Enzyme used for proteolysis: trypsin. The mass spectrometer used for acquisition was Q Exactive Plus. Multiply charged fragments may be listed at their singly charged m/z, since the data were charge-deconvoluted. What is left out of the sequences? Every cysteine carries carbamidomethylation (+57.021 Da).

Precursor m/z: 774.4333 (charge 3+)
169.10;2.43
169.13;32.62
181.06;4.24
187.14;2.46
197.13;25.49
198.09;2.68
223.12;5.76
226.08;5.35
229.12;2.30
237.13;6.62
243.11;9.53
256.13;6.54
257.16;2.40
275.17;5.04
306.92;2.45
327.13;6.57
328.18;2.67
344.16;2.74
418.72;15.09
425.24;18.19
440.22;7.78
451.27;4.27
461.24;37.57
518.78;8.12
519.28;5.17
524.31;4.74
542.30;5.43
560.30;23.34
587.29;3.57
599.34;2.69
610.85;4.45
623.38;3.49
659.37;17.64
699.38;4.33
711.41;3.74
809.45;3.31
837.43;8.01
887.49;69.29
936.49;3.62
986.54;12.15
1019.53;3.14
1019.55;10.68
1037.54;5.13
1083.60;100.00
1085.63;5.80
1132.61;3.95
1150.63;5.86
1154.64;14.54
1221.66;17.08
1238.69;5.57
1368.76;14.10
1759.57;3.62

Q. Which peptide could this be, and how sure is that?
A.
#1 QNTLFIHVTLAPVLDVVGEQK, near certain

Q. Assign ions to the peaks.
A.
1083.60: y10
887.49: y8
461.24: y4
169.13: int. PV-CO
197.13: int. PV
560.30: y5
425.24: int. PVLD
659.37: y6
1221.66: b11-NH3
418.72: b7-H2O^2
1154.64: y11
1368.76: y13
986.54: y9
243.11: b2
518.78: b9-H2O^2
837.43: b7-NH3
440.22: b4-NH3
237.13: int. HV
327.13: b3-NH3
1150.63: b10-NH3
1238.69: b11
542.30: y10^2
226.08: b2-NH3
519.28: b9-NH3^2
1037.54: b9-NH3
275.17: y2
524.31: int. PVLDV
610.85: b11-H2O^2
699.38: b6-H2O
936.49: b8-NH3
587.29: b5-NH3
344.16: b3
328.18: int. VLD
169.10: int. AP
257.16: y2-H2O
229.12: int. LD

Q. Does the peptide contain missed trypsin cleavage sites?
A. Missed cleavages: none.

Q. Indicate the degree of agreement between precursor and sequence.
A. The calculated m/z is 774.4336, so the error is -0.4 ppm.

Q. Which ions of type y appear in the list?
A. y2, y4, y5, y6, y8, y9, y10, y11 and y13.